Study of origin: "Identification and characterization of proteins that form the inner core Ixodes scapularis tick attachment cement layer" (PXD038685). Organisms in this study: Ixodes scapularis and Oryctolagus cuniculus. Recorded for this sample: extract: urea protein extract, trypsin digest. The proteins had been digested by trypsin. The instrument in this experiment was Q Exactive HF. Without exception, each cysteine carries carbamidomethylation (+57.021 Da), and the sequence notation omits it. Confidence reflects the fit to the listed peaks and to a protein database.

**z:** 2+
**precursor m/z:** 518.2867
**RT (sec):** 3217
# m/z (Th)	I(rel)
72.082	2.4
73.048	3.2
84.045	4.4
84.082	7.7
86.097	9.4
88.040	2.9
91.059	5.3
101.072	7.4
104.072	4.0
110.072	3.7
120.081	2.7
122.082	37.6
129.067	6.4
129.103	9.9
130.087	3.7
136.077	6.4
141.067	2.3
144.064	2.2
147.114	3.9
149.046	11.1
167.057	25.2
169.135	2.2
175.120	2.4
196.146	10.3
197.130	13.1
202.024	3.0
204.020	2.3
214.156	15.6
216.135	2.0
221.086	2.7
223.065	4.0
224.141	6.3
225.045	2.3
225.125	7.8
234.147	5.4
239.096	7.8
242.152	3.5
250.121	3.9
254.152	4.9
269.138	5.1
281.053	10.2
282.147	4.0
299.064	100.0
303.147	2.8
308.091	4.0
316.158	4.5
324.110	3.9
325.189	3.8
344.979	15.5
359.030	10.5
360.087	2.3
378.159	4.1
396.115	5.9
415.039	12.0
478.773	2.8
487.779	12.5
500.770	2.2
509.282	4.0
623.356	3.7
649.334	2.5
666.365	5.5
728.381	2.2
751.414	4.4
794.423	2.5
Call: QLGAGGFK(carb)SK
P(correct): 40%
Observed mass: 1034.559 Da
Peaks accounted for:
y_1	147.114
y_2	234.147
y_6	666.365
y_8	794.423
b_2	242.152
y_1-H2O	129.103
y_1-NH3	130.087
y_2-H2O	216.135
y_6-NH3	649.334
b_2-H2O	224.141
b_2-NH3	225.125
b_3-NH3	282.147
a_1	101.072
a_2	214.156
p-H2O^2	509.282
imm. Q-NH3	84.045
imm. K-NH3	84.082
imm. L/I	86.097
imm. F	120.081